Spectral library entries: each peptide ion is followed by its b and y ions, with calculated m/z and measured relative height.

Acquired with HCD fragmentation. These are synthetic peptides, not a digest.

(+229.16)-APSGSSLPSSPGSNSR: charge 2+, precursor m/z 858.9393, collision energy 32
175.119 | 70 [y1]
262.151 | 30 [y2]
301.207 | 1000 [b1]
376.194 | 20 [y3]
398.260 | 30 [b2]
463.226 | 10 [y4]
485.292 | 50 [b3]
501.254 | 30 [y10++]
520.247 | 10 [y5]
542.314 | 40 [b4]
617.300 | 170 [y6]
629.346 | 60 [b5]
704.332 | 50 [y7]
708.839 | 160 [y15++]
716.378 | 140 [b6]
791.364 | 30 [y8]
829.462 | 350 [b7]
888.417 | 570 [y9]
1001.501 | 70 [y10]
1013.547 | 60 [b9]
1088.533 | 70 [y11]
1100.578 | 150 [b10]
1175.565 | 40 [y12]
1232.587 | 60 [y13]
1254.653 | 10 [b12]
1319.619 | 60 [y14]
1341.685 | 10 [b13]
1416.671 | 910 [y15]
1455.728 | 10 [b14]
1542.760 | 40 [b15]

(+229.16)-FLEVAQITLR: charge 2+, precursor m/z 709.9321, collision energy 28
175.119 | 680 [y1]
288.203 | 120 [y2]
377.239 | 1000 [b1]
389.251 | 130 [y3]
490.323 | 480 [b2]
619.365 | 780 [b3]
630.393 | 140 [y5]
718.434 | 530 [b4]
789.471 | 260 [b5]
800.499 | 570 [y7]
917.529 | 500 [b6]
929.541 | 530 [y8]
1030.613 | 340 [b7]
1042.625 | 890 [y9]
1131.661 | 240 [b8]
1244.745 | 130 [b9]

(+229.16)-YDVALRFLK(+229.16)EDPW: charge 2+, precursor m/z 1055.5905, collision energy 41
205.097 | 40 [y1]
302.150 | 210 [y2]
393.234 | 210 [b1]
474.279 | 40 [b6++]
508.260 | 1000 [b2]
607.329 | 290 [b3]
660.369 | 20 [y8++]
678.366 | 360 [b4]
782.984 | 90 [b9++]
791.450 | 170 [b5]
801.964 | 50 [y11++]
847.506 | 190 [b10++]
903.477 | 30 [y5]
905.019 | 860 [b11++]
947.551 | 70 [b6]
1016.561 | 20 [y6]
1094.620 | 20 [b7]
1207.704 | 30 [b8]

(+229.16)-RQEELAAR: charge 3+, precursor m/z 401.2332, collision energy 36
159.100 | 20 [y3++]
175.119 | 1000 [y1]
193.639 | 40 [b1++]
246.156 | 70 [y2]
317.193 | 210 [y3]
322.190 | 70 [b3++]
386.271 | 90 [b1]
386.711 | 190 [b4++]
430.277 | 160 [y4]
443.253 | 120 [b5++]
478.772 | 110 [b6++]
514.290 | 40 [b7++]
559.320 | 90 [y5]
816.421 | 40 [y7]

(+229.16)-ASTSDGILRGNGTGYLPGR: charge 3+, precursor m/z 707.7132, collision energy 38
175.119 | 340 [y1]
232.140 | 19 [y2]
301.207 | 151 [b1]
329.193 | 358 [y3]
388.239 | 76 [b2]
442.277 | 76 [y4]
489.287 | 38 [b3]
565.822 | 94 [b9++]
576.319 | 57 [b4]
594.333 | 19 [b10++]
605.341 | 38 [y5]
630.844 | 38 [y12++]
662.362 | 113 [y6]
687.386 | 57 [y13++]
691.346 | 490 [b5]
715.897 | 1000 [y14++]
748.367 | 321 [b6]
758.899 | 226 [b14++]
763.410 | 57 [y7]
773.410 | 38 [y15++]
816.926 | 38 [y16++]
820.431 | 94 [y8]
840.431 | 283 [b15++]
861.452 | 170 [b7]
867.450 | 38 [y17++]
896.973 | 132 [b16++]
910.966 | 94 [y18++]
934.474 | 38 [y9]
945.500 | 19 [b17++]
974.010 | 113 [b18++]
991.496 | 208 [y10]

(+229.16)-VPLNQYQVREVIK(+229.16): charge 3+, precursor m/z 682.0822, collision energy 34
329.239 | 490 [b1]
376.276 | 180 [y1]
426.291 | 10 [b2]
437.290 | 10 [y5++]
486.824 | 10 [y6++]
489.360 | 110 [y2]
539.375 | 60 [b3]
588.428 | 70 [y3]
653.418 | 60 [b4]
664.388 | 20 [b9++]
696.414 | 20 [y9++]
717.471 | 90 [y4]
728.909 | 20 [b10++]
753.435 | 80 [y10++]
778.443 | 20 [b11++]
781.477 | 80 [b5]
809.978 | 50 [y11++]
834.985 | 10 [b12++]
858.504 | 1000 [y12++]
873.572 | 10 [y5]
944.540 | 290 [b6]
1072.599 | 20 [b7]
1263.762 | 20 [y8]
1505.864 | 20 [y10]
1716.001 | 20 [y12]

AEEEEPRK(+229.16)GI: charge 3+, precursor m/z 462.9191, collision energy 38
201.087 | 250 [b2]
400.271 | 980 [y5++]
464.793 | 190 [y6++]
529.314 | 430 [y7++]
546.381 | 80 [y3]
593.835 | 1000 [y8++]
658.356 | 280 [y9++]

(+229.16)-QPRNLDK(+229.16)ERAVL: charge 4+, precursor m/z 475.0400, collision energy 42
132.102 | 233 [y1]
231.170 | 122 [y2]
306.195 | 244 [b3++]
358.229 | 1000 [b1]
363.216 | 167 [b4++]
419.758 | 78 [b5++]
437.603 | 233 [b7+++]
455.282 | 122 [b2]
458.309 | 133 [y4]
472.808 | 367 [y6++]
477.272 | 689 [b6++]
480.617 | 456 [b8+++]
481.626 | 56 [y10+++]
513.977 | 122 [y11+++]
530.322 | 322 [y7++]
556.330 | 22 [b10+++]
586.864 | 144 [y8++]
587.351 | 200 [y5]
643.885 | 189 [y9++]
720.422 | 44 [b8++]
770.462 | 33 [y11++]
953.537 | 11 [b6]